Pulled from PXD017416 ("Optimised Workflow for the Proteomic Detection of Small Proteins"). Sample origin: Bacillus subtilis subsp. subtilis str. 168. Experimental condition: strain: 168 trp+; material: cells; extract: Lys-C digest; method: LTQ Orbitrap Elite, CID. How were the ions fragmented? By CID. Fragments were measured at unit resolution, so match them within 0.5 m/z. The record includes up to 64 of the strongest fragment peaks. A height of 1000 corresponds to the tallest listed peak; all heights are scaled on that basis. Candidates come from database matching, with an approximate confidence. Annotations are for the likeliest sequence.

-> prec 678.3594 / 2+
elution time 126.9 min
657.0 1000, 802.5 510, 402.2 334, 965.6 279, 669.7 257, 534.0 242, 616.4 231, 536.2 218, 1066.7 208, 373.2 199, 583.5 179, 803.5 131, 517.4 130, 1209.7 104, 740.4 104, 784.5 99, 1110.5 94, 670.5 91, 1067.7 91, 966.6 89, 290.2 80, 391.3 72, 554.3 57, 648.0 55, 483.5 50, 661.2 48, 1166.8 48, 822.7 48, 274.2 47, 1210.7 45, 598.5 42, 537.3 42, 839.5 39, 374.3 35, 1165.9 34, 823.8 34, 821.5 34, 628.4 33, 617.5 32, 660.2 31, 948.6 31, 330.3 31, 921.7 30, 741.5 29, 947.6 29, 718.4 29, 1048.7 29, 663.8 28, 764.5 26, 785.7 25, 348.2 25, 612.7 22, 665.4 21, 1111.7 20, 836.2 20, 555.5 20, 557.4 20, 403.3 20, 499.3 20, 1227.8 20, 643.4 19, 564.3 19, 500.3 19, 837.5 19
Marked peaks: 402.2 y3 +RVK; 517.4 y4 +D; 616.4 y5 +V; 802.5 y6 +W; 965.6 y7 +Y; 483.5 y7++; 1066.7 y8 +T; 534.0 y8++; 583.5 y9++ +V; 290.2 b2 +(+43.01)-FV; 391.3 b3 +T; 554.3 b4 +Y; 740.4 b5 +W; 839.5 b6 +V; 1110.5 b8 +DR; 1209.7 b9 +V; 598.5 y5-H2O; 784.5 y6-H2O; 947.6 y7-H2O; 948.6 y7-NH3; 373.2 b3-H2O; 536.2 b4-H2O; 821.5 b6-H2O; 669.7 p-H2O++; 374.3 b3-H2O iso1; 403.3 y3 iso1; 617.5 y5 iso1; 741.5 b5 iso1; 785.7 y6-H2O iso1; 803.5 y6 iso1; 966.6 y7 iso1; 1067.7 y8 iso1; 1111.7 b8 iso1; 1210.7 b9 iso1
Proposed peptides:
#1 (+43.01)-FVTYWVDRVK (good, 90%)
Elemental formula: C65H94N16O16 | Precursor error: +0.6 ppm | Bond coverage: 9 of 9 | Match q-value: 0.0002 | Species: Bacillus subtilis | Precursor neutral mass: 1354.704 Da